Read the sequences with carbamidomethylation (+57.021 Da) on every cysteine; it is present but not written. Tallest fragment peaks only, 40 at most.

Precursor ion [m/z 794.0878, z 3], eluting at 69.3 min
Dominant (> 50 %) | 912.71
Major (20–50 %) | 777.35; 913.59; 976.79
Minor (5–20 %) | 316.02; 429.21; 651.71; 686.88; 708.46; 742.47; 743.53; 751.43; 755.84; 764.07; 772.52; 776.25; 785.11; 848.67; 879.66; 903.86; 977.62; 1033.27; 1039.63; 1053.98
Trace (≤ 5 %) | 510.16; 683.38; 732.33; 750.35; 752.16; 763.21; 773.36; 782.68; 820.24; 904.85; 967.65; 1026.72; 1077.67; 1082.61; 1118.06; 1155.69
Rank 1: DAEIKPMVNQVEFHPRLTQK
Confidence: 99%
PTMs: none; Elemental formula: C105H170N30O31S; Precursor error: +2.0 ppm; Backbone bonds with an ion: 9 of 19; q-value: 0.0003; Neutral mass: 2379.242 Da; Order not shown by the fragments: A2-E3, P6-M7, V8-V11, P15-K20
Identified fragments: 742.47 = y6 | 879.66 = y7 | 1026.72 = y8 | 1155.69 = y9 | 912.71 = y15++ | 976.79 = y16++ | 1033.27 = y17++ | 755.84 = y19+++ | 316.02 = b3 | 429.21 = b4 | 785.11 = b7 | 751.43 = b13++ | 903.86 = y15-H2O++ or y15-NH3++ | 743.53 = y6 isotope

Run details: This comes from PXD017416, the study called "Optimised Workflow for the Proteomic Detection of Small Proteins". Taxon: Bacillus subtilis subsp. subtilis str. 168. Sample conditions: strain: 168 trp+; material: cells; extract: Lys-C digest; method: LTQ Orbitrap Elite, CID. Fragmentation was done with CID. The fragment scans are low resolution (about ±0.5 m/z).